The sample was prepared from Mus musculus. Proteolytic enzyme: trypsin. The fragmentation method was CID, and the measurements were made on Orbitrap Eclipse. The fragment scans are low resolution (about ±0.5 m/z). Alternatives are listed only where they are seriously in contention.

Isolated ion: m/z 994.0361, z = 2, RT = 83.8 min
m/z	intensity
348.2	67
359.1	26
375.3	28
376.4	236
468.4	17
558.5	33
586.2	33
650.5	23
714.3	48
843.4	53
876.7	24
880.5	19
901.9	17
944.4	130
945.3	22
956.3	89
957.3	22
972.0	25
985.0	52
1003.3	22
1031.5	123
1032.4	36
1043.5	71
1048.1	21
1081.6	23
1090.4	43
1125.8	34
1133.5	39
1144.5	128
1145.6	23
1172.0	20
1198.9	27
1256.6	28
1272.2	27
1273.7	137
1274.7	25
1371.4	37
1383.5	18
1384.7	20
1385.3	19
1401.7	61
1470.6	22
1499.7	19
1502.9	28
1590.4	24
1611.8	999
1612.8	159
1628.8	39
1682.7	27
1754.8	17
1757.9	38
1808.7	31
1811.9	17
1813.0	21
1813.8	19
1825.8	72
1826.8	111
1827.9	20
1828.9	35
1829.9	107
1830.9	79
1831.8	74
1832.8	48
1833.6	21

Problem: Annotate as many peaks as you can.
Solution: 348.2 -> a1; 359.1 -> y3; 376.4 -> b1; 558.5 -> a3; 714.3 -> b4; 843.4 -> b5; 944.4 -> y8; 945.3 -> y8 13C; 956.3 -> b6; 957.3 -> b6 13C; 985.0 -> precursor-H2O²⁺; 1031.5 -> y9; 1032.4 -> y9 13C; 1043.5 -> b7; 1144.5 -> y10; 1145.6 -> y10 13C; 1256.6 -> y11-NH3; 1273.7 -> y11; 1274.7 -> y11 13C; 1384.7 -> y12-NH3; 1401.7 -> y12; 1499.7 -> b11; 1611.8 -> y14; 1612.8 -> y14 13C; 1628.8 -> b12; 1682.7 -> b13-NH3; 1813.0 -> b14

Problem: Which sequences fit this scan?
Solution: (+304.21)-APLQELSPTEEEALR
P(correct): 99%

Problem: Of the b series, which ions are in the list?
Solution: b1, b4, b5, b6, b7, b11, b12 and b14.

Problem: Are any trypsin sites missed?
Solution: None were missed.

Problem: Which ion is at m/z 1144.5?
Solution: Assignment for m/z 1144.5: y10, i.e. the last 10 residues (LSPTEEEALR), charge 1+.

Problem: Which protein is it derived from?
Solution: 4-hydroxy-2-oxoglutarate aldolase, mitochondrial (Hoga1, Q9DCU9), residues 298 to 312.